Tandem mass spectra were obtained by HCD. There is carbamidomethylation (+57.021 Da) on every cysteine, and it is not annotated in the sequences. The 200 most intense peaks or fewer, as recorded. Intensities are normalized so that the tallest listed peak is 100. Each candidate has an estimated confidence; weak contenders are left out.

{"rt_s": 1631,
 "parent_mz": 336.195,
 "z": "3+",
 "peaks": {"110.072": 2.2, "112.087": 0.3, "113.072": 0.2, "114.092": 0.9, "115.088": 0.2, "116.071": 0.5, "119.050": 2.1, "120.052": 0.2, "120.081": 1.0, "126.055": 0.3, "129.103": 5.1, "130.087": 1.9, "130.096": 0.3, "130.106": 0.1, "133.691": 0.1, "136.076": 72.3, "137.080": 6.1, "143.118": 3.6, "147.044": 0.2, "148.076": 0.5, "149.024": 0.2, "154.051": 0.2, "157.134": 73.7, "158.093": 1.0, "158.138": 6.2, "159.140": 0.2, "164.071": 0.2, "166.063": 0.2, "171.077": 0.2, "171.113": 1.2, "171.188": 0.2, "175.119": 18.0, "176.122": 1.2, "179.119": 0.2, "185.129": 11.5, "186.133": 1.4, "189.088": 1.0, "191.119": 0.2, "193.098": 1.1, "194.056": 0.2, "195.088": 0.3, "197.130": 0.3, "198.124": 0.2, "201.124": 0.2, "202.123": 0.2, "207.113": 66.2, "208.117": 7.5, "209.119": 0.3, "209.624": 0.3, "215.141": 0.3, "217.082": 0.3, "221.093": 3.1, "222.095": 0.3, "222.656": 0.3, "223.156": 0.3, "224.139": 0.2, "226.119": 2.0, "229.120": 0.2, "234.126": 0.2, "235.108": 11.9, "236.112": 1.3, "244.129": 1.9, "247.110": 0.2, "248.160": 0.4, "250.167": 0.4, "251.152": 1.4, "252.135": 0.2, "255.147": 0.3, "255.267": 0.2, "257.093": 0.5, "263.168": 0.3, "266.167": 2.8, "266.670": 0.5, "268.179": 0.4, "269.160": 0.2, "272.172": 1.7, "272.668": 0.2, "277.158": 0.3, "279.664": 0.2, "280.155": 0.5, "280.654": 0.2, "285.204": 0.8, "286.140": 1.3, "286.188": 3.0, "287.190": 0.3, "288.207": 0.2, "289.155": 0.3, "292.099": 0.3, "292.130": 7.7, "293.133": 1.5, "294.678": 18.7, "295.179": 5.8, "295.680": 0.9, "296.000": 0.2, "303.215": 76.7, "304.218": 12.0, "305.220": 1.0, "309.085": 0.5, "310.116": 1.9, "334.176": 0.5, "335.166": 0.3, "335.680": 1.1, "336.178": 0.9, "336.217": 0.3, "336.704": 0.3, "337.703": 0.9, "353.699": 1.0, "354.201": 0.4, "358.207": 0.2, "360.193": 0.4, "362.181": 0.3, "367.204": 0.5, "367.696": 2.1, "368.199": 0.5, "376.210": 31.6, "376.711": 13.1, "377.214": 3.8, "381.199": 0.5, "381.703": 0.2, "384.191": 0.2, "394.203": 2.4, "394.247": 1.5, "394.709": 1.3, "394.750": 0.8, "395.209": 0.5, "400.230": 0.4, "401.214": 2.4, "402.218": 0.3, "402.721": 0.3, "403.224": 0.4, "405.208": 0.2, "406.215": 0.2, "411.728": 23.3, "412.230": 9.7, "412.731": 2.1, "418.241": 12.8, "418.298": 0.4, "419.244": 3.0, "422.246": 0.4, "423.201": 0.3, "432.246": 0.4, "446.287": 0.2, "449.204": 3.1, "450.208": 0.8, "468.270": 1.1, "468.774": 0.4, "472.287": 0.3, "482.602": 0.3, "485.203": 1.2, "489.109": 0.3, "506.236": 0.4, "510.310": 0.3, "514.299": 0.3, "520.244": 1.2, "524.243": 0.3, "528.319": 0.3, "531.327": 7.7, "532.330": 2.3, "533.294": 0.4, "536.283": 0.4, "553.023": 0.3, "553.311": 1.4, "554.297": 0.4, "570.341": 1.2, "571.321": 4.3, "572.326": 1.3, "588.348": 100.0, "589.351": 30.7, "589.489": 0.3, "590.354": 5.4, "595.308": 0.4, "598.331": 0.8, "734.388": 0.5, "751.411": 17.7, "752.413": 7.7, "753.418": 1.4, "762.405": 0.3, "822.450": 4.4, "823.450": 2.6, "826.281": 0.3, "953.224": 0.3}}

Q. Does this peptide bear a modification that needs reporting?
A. Negative.

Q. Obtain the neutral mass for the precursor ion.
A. 1005.563 Da, where the mass equals 3 times (m/z − 1.00728).

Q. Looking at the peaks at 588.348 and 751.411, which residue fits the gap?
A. Gap 163.063: tyrosine (Y), residue mass 163.063.

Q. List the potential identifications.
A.
  AIAYGLDKR: 99%

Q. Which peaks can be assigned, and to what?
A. 112.087 Imm-R-NH3 | 136.076 Imm-Y | 137.080 Imm-Y isotope | 143.118 int(GL-CO) | 157.134 a(2) | 158.093 y(1)-NH3 | 158.138 a(2) isotope | 159.140 a(2) 2nd isotope | 171.113 int(GL) | 175.119 y(1) | 176.122 y(1) isotope | 185.129 b(2) | 186.133 b(2) isotope | 193.098 int(YG-CO) | 201.124 int(LD-CO) | 207.113 int(AY-CO) | 208.117 int(AY-CO) isotope | 209.119 int(AY-CO) 2nd isotope | 209.624 y(3)++ | 221.093 int(YG) | 222.095 int(YG) isotope | 229.120 int(LD) | 235.108 int(AY) | 236.112 int(AY) isotope | 244.129 int(DK) | 266.167 y(4)++ | 266.670 y(4)++ isotope | 285.204 y(2)-H2O | 286.140 int(GLD) | 286.188 y(2)-NH3 | 287.190 y(2)-NH3 isotope | 292.130 int(AYG) | 293.133 int(AYG) isotope | 294.678 y(5)++ | 295.179 y(5)++ isotope | 295.680 y(5)++ 2nd isotope | 303.215 y(2) | 304.218 y(2) isotope | 305.220 y(2) 2nd isotope | 334.176 int(YGL) | 367.204 y(6)-H2O++ | 367.696 y(6)-NH3++ | 368.199 y(6)-NH3++ isotope | 376.210 y(6)++ | 376.711 y(6)++ isotope | 377.214 y(6)++ 2nd isotope | 400.230 y(3)-H2O | 411.728 y(7)++ | 412.230 y(7)++ isotope | 412.731 y(7)++ 2nd isotope | 418.241 y(3) | 419.244 y(3) isotope | 449.204 int(YGLD) | 450.208 int(YGLD) isotope | 468.270 y(8)++ | 468.774 y(8)++ isotope | 514.299 y(4)-NH3 | 531.327 y(4) | 532.330 y(4) isotope | 570.341 y(5)-H2O | 571.321 b(6)-H2O | 572.326 b(6)-H2O isotope | 588.348 y(5) | 589.351 y(5) isotope | 590.354 y(5) 2nd isotope | 734.388 y(6)-NH3 | 751.411 y(6) | 752.413 y(6) isotope | 753.418 y(6) 2nd isotope | 822.450 y(7) | 823.450 y(7) isotope

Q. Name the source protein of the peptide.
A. Endoplasmic reticulum chaperone BiP (HSPA5, P11021), residues 206 to 214.

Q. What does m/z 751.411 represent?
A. m/z 751.411, ion y(6), the last 6 residues (YGLDKR), charge 1+.

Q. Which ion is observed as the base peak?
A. The m/z 588.348 peak is y(5), meaning the last 5 residues (GLDKR), charge 1+.